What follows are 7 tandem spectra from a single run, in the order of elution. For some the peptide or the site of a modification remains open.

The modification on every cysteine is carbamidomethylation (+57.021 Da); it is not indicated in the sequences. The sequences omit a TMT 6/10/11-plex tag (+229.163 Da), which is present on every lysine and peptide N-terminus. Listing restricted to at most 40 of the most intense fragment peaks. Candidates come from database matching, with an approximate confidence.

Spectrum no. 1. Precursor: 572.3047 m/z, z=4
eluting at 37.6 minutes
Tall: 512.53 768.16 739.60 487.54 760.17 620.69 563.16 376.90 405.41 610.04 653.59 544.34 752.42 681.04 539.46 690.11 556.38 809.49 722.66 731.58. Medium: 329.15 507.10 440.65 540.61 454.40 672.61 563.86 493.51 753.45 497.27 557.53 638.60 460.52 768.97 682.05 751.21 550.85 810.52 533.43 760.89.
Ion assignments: 329.15 [y_3], 556.38 [y_6], 752.42 [y_8], 809.49 [y_9], 405.41 [y_9++], 440.65 [b_6++], 497.27 [b_7++], 690.11 [b_12++], 460.52 [b_12+++], 739.60 [b_13++], 493.51 [b_13+++], 512.53 [b_14+++], 653.59 [b_19+++], 672.61 [b_20+++], 768.16 [b_14++ or y_17++], 753.45 [y_8 iso1], 810.52 [y_9 iso1]
Proposed sequence: HGNRGEP(ox)GP(ox)AGSVGPVGAVGPR, 40% / HGNRGEP(ox)GPAGSVGP(ox)VGAVGPR, 15% / another sequence or form, 45%
Neutral mass: 2285.190 Da

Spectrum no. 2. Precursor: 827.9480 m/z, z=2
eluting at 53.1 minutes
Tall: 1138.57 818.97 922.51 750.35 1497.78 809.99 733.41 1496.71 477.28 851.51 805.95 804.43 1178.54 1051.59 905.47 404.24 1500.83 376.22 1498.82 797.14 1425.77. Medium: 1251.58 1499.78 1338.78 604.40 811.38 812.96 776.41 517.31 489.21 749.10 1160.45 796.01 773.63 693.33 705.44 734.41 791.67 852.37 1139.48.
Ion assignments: 477.28 [y_2], 693.33 [y_4], 750.35 [y_5], 851.51 [y_6], 922.51 [y_7], 1051.59 [y_8], 1138.57 [y_9], 1251.58 [y_10], 1338.78 [y_11], 404.24 [b_2], 517.31 [b_3], 604.40 [b_4], 733.41 [b_5], 804.43 [b_6], 905.47 [b_7], 1178.54 [b_10], 1160.45 [b_10-H2O], 489.21 [a_3], 705.44 [a_5], 776.41 [a_6], 376.22 [a_2 or y_1], 818.97 [parent-H2O++], 734.41 [b_5 iso1], 852.37 [y_6 iso1], 1139.48 [y_9 iso1]
Proposed sequence: SSISEATGSETK, 99%
Calculated mass: 1653.8827 Da
Organism: Mus musculus
Neutral mass: 1653.881 Da

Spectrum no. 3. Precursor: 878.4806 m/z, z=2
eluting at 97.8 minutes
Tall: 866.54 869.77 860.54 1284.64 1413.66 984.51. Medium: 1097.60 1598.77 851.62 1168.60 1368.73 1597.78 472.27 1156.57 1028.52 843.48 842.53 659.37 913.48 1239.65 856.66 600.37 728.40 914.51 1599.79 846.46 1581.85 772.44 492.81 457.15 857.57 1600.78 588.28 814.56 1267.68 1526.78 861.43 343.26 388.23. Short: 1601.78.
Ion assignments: 388.23 [y_3], 588.28 [y_5], 659.37 [y_6], 772.44 [y_7], 843.48 [y_8], 914.51 [y_9], 1028.52 [y_10], 1156.57 [y_11], 1284.64 [y_12], 1413.66 [y_13], 343.26 [b_1], 472.27 [b_2], 600.37 [b_3], 728.40 [b_4], 842.53 [b_5], 913.48 [b_6], 984.51 [b_7], 1097.60 [b_8], 1168.60 [b_9], 1239.65 [b_10], 1368.73 [b_11], 1581.85 [b_13], 1267.68 [y_12-NH3], 869.77 [parent-H2O++]
Proposed sequence: LEQQNAALAAEVNR, 99%
Calculated mass: 1754.9478 Da
Organism: Mus musculus
Neutral mass: 1754.947 Da

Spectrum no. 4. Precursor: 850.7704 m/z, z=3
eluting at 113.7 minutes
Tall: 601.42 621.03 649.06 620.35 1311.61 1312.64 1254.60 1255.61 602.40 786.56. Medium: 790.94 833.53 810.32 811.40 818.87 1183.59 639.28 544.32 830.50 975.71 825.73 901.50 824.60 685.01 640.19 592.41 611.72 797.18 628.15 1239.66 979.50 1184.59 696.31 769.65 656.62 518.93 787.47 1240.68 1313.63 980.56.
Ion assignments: 601.42 [y_4], 901.50 [y_7], 1239.66 [y_11], 620.35 [y_11++], 649.06 [y_12++], 544.32 [b_4], 979.50 [b_9], 518.93 [b_10++], 1183.59 [b_11], 592.41 [b_11++], 1254.60 [b_12], 628.15 [b_12++], 1311.61 [b_13], 656.62 [b_13++], 825.73 [b_17++], 975.71 [b_20++], 786.56 [y_6 or y_15++], 602.40 [y_4 iso1], 1184.59 [b_11 iso1], 1240.68 [y_11 iso1], 1255.61 [b_12 iso1], 1312.64 [b_13 iso1]
Proposed sequence: GEAGPP(ox)GPAGFAGPP(ox)GADGQPGAK, 35% / another sequence or form, 65%
Neutral mass: 2549.289 Da

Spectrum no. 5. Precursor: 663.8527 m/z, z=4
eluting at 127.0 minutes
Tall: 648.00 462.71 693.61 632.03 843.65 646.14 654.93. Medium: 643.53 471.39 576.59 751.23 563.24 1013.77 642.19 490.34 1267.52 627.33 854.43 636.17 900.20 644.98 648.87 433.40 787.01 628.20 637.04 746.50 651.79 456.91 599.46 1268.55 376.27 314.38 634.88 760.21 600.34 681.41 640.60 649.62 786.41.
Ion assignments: 376.27 [y_1], 490.34 [y_2], 627.33 [y_3], 314.38 [y_3++], 576.59 [y_8++], 644.98 [y_9++], 693.61 [y_10++], 462.71 [y_10+++], 786.41 [y_12++], 843.65 [y_13++], 900.20 [y_14++], 563.24 [b_3], 854.43 [b_5], 1267.52 [b_9], 1013.77 [b_16++], 751.23 [y_11++ or b_11++], 1268.55 [b_9 iso1]
Proposed sequence: AM(ox)DTW(kyn)LNADPHNVVVLHNK, 90%
Calculated mass: 2651.3896 Da
Organism: Mus musculus
Neutral mass: 2651.382 Da

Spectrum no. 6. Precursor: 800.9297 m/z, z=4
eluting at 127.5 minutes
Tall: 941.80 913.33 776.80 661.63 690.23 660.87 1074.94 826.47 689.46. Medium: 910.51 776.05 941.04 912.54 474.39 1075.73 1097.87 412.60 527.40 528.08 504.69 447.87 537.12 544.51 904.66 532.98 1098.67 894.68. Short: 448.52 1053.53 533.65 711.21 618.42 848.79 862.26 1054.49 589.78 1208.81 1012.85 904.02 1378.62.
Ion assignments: 474.39 [y_4], 618.42 [y_6], 689.46 [y_7], 1053.53 [y_11], 527.40 [y_11++], 660.87 [y_14++], 910.51 [b_8], 776.05 [b_12++], 912.54 [b_15++], 941.04 [b_16++], 1074.94 [b_19++], 1054.49 [y_11 iso1]
Proposed sequence: GLP(ox)GP(ox)VGALGLKGSEGPP(ox)GPP(ox)GPAGSP(ox)GER, 35% / another sequence or form, 65%
Neutral mass: 3199.690 Da

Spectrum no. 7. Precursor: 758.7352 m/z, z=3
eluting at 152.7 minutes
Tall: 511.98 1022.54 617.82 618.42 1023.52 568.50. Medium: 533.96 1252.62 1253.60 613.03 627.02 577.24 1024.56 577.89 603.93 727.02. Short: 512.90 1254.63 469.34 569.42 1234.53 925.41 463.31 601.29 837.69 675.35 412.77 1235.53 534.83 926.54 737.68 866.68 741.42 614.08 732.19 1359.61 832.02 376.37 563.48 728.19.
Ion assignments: 601.29 [y_5], 925.41 [y_8], 463.31 [y_8++], 1022.54 [y_9], 511.98 [y_9++], 412.77 [b_5++], 469.34 [b_6++], 533.96 [b_7++], 1252.62 [b_9], 627.02 [b_9++], 675.35 [b_10++], 837.69 [b_13++], 1234.53 [b_9-H2O], 617.82 [b_9-H2O++], 577.24 [b_8++ or b_3-H2O], 926.54 [y_8 iso1], 1023.52 [y_9 iso1], 1235.53 [b_9-H2O iso1], 1253.60 [b_9 iso1]
Proposed sequence: LDHNDLESVPPNLPESLR, 90%
Calculated mass: 2273.1855 Da
Organism: Mus musculus
Neutral mass: 2273.184 Da

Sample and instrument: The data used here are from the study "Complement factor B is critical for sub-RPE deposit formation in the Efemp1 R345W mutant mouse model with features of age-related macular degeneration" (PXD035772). The sample under study is from Mus musculus. The study tests whether alternative complement pathway factor B (Cfb) is needed for sub-RPE deposit formation in Efemp1 R345W knock-in mice, a model with features of age-related macular degeneration. Eye proteomes from aged mice of different genotypes were compared by TMT11 multiplexed quantitative proteomics. All runs are fractions of one pooled labelled sample. Whole eyes minus lens; reduction, alkylation, ethanol-chloroform precipitation, trypsin digestion, TMT11 labelling, pooled, high-pH reversed-phase fractionation into 12 fractions, SPS-MS3 on Orbitrap Fusion Lumos. The digest was prepared with trypsin. The mass spectrometer used was Orbitrap Fusion Lumos, with CID as the fragmentation method. Low-resolution MS/MS; allow 0.5 m/z on fragment masses.